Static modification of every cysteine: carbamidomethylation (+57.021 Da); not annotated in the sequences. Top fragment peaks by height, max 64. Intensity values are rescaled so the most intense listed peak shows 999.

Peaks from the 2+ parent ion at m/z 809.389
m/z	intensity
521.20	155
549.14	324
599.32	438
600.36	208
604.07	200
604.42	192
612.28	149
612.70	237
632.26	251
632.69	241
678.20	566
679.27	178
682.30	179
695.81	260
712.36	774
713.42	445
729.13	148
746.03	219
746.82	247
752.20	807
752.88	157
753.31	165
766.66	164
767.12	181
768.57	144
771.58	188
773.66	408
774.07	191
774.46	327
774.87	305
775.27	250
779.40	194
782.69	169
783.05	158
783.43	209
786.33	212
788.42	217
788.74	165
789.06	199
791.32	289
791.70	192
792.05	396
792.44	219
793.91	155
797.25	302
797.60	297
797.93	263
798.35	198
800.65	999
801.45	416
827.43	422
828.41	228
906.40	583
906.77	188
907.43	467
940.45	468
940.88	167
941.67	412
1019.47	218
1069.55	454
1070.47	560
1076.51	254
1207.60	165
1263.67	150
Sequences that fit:
1) [-17.0265]-QGSVGHELDLGFGYR (near certain)
Modified residues: cyclisation to pyroglutamate on the N-terminus
Share of listed intensity explained: 38%
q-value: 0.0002
Neutral mass: 1616.763 Da
Stretches of unproven order: Q1-V4, G5-H6, F12-R15
Annotated peaks:
| m/z | ion |
|---|---|
| 521.20 | a_6+ |
| 549.14 | b_6+ |
| 599.32 | y_5+ |
| 600.36 | y_5+ isotope |
| 678.20 | b_7+ |
| 679.27 | b_7+ isotope |
| 712.36 | y_6+ |
| 713.42 | y_6+ isotope |
| 791.32 | b_8+ |
| 800.65 | parent-H2O++ |
| 827.43 | y_7+ |
| 828.41 | y_7+ isotope |
| 906.40 | b_9+ |
| 940.45 | y_8+ |
| 1019.47 | b_10+ |
| 1069.55 | y_9+ |
| 1076.51 | b_11+ |
| 1263.67 | y_11+ |

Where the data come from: Sample from Arabidopsis thaliana. Sample conditions: strain: Col-0; material: seedlings; time: 12 days growth; extract: Strep-Tactin affinity purification of TST-AGO1 complexes. enzyme=trypsin. Measured on Orbitrap Fusion (CID). Fragment masses are of low resolution, good to about 0.5 m/z.